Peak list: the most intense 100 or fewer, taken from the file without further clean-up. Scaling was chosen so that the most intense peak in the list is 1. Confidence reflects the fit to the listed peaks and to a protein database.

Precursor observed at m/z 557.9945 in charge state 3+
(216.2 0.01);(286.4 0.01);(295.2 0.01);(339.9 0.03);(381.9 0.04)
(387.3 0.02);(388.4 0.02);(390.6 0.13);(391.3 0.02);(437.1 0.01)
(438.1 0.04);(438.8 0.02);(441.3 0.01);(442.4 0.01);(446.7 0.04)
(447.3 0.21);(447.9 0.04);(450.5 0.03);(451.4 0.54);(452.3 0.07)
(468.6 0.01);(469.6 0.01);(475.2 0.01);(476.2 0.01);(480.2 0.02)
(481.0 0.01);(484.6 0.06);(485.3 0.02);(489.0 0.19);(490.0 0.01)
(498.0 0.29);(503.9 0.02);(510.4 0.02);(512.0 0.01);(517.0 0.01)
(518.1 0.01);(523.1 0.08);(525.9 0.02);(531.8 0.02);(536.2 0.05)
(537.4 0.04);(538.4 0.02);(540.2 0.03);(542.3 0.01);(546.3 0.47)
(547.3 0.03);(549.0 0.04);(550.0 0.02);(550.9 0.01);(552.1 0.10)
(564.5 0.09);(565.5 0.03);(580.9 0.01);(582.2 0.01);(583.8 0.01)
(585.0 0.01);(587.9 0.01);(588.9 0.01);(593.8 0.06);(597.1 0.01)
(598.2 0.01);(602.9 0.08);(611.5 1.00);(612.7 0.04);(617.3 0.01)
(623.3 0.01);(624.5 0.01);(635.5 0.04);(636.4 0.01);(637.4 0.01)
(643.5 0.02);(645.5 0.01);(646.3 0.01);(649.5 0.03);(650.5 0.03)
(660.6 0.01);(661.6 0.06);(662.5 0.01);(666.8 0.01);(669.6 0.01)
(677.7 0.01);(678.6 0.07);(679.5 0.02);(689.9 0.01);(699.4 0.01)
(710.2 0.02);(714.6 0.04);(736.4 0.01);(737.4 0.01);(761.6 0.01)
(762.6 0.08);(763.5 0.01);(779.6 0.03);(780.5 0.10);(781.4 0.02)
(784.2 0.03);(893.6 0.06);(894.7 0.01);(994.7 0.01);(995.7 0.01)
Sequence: (+304.21)-ESQMLTNLK(+304.21)
Match confidence: very strong, 99%
Chemical formula: C60[13C]14H128N14[15N]4O22S
Explained intensity: 57%
Bonds covered: 6 of 8
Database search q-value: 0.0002
Order not shown by the fragments: E1-Q3
Fragment matches:
m/z 339.9: y3^2
m/z 390.6: y4^2 or b4^2
m/z 451.4: y1
m/z 452.3: y1 iso1
m/z 489.0: b6-18^2
m/z 498.0: b6^2
m/z 552.1: precursor-18^3
m/z 564.5: y2
m/z 565.5: y2 iso1
m/z 611.5: b8^2
m/z 649.5: b3
m/z 661.6: y3-17
m/z 662.5: y3-17 iso1
m/z 678.6: y3
m/z 679.5: y3 iso1
m/z 762.6: y4-17
m/z 763.5: y4-17 iso1
m/z 779.6: y4
m/z 780.5: b4
m/z 781.4: b4 iso1
m/z 893.6: b5
m/z 894.7: b5 iso1

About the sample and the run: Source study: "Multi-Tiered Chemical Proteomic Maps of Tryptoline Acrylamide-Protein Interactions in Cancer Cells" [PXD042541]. Source species: Homo sapiens. Experimental condition: strain: Ramos; material: cells. Digestion enzyme: trypsin. Fragmentation = CID. Fragment tolerance: 0.5 m/z.